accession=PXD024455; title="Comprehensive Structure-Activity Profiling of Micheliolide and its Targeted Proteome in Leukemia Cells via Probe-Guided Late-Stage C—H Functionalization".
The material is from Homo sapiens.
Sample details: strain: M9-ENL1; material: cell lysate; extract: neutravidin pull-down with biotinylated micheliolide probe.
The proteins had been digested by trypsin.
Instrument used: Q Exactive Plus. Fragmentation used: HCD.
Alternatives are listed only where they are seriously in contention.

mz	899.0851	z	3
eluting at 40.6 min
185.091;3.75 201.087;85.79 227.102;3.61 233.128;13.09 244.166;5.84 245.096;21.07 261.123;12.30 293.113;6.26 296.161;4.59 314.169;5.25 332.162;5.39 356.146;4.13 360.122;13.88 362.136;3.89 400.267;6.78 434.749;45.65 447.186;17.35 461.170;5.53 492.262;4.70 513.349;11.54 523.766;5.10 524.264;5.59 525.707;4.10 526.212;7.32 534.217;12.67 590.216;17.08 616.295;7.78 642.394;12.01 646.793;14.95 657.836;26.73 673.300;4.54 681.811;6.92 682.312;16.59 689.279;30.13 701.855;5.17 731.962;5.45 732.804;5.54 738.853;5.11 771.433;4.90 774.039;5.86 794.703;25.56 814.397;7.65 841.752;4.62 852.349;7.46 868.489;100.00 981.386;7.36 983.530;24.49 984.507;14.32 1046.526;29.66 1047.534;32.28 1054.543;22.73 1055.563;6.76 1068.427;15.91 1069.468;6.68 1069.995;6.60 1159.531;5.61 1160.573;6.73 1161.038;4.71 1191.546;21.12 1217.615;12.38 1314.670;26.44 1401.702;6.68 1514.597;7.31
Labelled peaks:
y2 244.166
y3 400.267
y4 513.349
y5 642.394
y6 771.433
y7 868.489
y7++ 434.749
y8++ 492.262
y10 1217.615
y11 1314.670
y11++ 657.836
y12 1401.702
y20++ 1191.546
y20+++ 794.703
b2 201.087
b3 314.169
b3-H2O 296.161
int. SP 185.091
int. PE 227.102
int. PY-CO 233.128
int. PM(ox) 245.096
int. PY 261.123
int. YE 293.113
int. PYA 332.162
int. PEE 356.146
int. PM(ox)D 360.122
int. PYAD 447.186
int. PM(ox)DT 461.170
int. PM(ox)DTE 590.216
int. PM(ox)DTEV 689.279
Best hit: EALPM(ox)DTEVYESPYADPEEIRPK [very strong]
Modified residues: oxidation on M5
Formula: C118H179N27O43S
Calculated monoisotopic mass: 2694.2371 Da
Error: -1.3 ppm
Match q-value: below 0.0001
Protein match: Tyrosine-protein kinase SYK (SYK, P43405)